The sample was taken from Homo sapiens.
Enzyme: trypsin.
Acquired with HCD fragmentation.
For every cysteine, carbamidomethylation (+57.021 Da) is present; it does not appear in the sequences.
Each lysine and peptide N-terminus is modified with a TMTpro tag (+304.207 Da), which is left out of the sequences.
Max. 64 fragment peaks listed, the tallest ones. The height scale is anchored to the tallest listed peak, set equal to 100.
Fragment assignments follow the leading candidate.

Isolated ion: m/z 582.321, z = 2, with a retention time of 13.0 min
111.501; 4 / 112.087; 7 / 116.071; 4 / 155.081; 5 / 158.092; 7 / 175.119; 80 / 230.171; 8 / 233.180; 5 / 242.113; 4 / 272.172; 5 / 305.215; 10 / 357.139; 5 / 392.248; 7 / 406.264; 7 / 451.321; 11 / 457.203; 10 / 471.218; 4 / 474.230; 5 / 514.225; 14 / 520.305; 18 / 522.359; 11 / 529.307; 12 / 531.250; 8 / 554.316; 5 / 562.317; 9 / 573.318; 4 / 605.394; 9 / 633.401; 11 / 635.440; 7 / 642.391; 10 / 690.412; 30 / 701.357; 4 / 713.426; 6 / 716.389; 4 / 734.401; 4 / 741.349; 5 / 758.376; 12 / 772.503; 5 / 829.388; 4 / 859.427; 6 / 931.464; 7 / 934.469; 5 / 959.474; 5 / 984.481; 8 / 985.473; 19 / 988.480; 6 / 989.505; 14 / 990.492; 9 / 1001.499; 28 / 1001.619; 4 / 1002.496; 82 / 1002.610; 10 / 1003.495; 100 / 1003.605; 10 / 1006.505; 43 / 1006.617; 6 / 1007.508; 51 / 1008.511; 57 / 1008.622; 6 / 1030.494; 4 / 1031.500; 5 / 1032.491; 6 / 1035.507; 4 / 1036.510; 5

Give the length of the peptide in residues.
Peptide length = 9 residues.

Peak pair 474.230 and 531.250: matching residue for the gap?
Observed difference: 57.020. Matching residue: glycine (G). Residue mass: 57.021.

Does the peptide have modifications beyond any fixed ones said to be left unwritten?
No modification to report.

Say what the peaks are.
112.09: imm. R-NH3; 158.09: y1-NH3; 175.12: y1; 242.11: GPS internal; 305.22: cleaved tag; 357.14: GPSD internal; 406.26: b1; 457.20: y4-NH3; 474.23: y4; 514.23: y5-NH3; 520.31: b3; 531.25: y5; 573.32: parent-H2O++; 690.41: b5; 701.36: y7; 741.35: y8-NH3; 758.38: y8

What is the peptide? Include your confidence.
TGGLGPSDR
ID confidence: near certain

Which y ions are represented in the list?
y1, y4, y5, y7 and y8.